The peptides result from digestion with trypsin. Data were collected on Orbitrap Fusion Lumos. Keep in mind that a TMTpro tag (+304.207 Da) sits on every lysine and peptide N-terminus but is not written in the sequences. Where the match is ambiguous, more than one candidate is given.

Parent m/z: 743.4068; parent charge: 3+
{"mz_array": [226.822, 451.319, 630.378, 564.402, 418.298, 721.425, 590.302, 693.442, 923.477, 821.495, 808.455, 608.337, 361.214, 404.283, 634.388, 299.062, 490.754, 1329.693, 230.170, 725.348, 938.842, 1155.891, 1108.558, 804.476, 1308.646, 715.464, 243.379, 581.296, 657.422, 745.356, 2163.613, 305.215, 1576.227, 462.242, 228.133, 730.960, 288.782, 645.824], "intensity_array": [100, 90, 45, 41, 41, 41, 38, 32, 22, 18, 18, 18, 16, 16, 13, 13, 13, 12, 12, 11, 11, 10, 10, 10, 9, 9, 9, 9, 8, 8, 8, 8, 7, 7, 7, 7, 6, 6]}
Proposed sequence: VM(ox)GLSN(deam)GQAEVQELK
Assignment confidence: confident, 99%
Competing matches: -
Formula: C83[13C]14H164N20[15N]4O32S | Calculated monoisotopic mass: 2227.2015 Da | Error: -1.3 ppm | Matched intensity: 46% | Bonds covered: 11 of 14 | Species: Bdellovibrio bacteriovorus | Observed mass: 2227.199 Da | Stretches of unproven order: M2-G3, G7-Q8, A9-E10
Peak assignments: {"451.319": "y1+", "564.402": "y2+", "721.425": "b4+", "693.442": "y3+", "923.477": "b6+", "821.495": "y4+", "808.455": "b5+", "608.337": "b3+", "404.283": "b1+", "1108.558": "b8+", "804.476": "y4-NH3+", "1308.646": "b10+", "657.422": "b4-CH4SO+", "305.215": "tag ion", "228.133": "internal VQ"}